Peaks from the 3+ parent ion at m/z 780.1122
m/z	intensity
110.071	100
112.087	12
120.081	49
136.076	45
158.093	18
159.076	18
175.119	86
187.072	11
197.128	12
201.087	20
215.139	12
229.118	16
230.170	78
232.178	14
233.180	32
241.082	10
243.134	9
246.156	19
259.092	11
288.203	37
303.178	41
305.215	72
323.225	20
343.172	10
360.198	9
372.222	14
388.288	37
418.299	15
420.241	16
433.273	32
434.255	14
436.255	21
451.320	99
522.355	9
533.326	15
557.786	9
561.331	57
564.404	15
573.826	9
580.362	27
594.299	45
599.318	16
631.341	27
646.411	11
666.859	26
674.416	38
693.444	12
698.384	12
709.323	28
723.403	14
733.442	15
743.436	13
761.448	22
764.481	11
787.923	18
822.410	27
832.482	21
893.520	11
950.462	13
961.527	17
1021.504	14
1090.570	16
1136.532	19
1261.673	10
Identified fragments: 451.320 (y1), 305.215 (whole tag), 136.076 (Y immonium), 580.362 (y2), 631.341 (b5(2+)), 666.859 (b6(2+)), 787.923 (b8(2+)), 723.403 (b7(2+)), 693.444 (y3), 893.520 (y5), 764.481 (y4), 1261.673 (b5), 573.826 (b4(2+))
Peptide: [TMTpro]-K[TMTpro]MYDDAIEAIEK[TMTpro]
Estimated probability: 98%
Mods: a TMTpro tag on the N-terminus, a TMTpro tag on K1 and a TMTpro tag on K12; Matched intensity: 24%; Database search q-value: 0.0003; From protein: Mannosyl-oligosaccharide 1,2-alpha-mannosidase IB (MAN1A2, O60476); Protein positions: 421-432; Measured neutral mass: 2337.315 Da; Residues whose order the peaks leave open: K1-D4

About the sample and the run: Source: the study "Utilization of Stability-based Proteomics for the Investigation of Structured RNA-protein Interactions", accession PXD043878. Sample source (organism): Homo sapiens. The sample: strain: LNCaP; material: nuclear lysate. Protein cleavage by trypsin. Precursors were fragmented using HCD; instrument: Orbitrap Exploris 480.